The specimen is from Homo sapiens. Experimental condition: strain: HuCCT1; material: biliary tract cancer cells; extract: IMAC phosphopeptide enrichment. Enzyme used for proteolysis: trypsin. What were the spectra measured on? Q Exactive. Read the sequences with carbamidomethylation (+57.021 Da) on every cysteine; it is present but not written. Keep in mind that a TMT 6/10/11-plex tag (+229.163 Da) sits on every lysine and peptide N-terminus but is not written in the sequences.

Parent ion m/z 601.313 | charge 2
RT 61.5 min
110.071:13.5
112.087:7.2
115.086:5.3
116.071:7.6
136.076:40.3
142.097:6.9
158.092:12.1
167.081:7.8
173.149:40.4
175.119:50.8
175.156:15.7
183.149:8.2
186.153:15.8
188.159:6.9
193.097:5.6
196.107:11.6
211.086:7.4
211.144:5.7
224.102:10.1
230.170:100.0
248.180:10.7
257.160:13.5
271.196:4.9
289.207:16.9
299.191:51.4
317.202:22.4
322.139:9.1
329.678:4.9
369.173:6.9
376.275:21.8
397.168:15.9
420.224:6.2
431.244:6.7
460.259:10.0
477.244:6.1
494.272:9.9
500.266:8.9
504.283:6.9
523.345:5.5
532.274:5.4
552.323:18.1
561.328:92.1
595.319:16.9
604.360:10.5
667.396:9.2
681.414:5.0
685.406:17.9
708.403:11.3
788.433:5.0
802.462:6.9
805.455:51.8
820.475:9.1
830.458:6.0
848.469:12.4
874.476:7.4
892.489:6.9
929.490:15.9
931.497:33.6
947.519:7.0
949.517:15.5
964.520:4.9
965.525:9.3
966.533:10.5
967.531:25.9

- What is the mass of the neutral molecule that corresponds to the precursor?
  Multiplying (m/z − 1.00728) by 2 gives a neutral mass of 1200.611 Da.

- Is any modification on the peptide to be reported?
  Yes, it bears phosphorylation on S1.

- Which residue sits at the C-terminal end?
  Arginine (R)

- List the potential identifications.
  {"S(ph)PLTGYVR": 0.99}

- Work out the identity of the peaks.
  * 112.087 = Imm-R-NH3
* 136.076 = Imm-Y
* 158.092 = y1-NH3
* 175.119 = y1
* 230.170 = intact tag
* 257.160 = y2-NH3
* 322.139 = int. TGY
* 369.173 = a1
* 397.168 = b1
* 420.224 = y3-NH3
* 477.244 = y4-NH3
* 494.272 = y4
* 532.274 = int. PLTGY
* 552.323 = prec-H3PO4^2
* 595.319 = y5
* 667.396 = b5-H3PO4
* 708.403 = y6
* 788.433 = y7-NH3
* 805.455 = y7
* 830.458 = b6-H3PO4

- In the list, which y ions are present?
  y1, y4, y5, y6 and y7.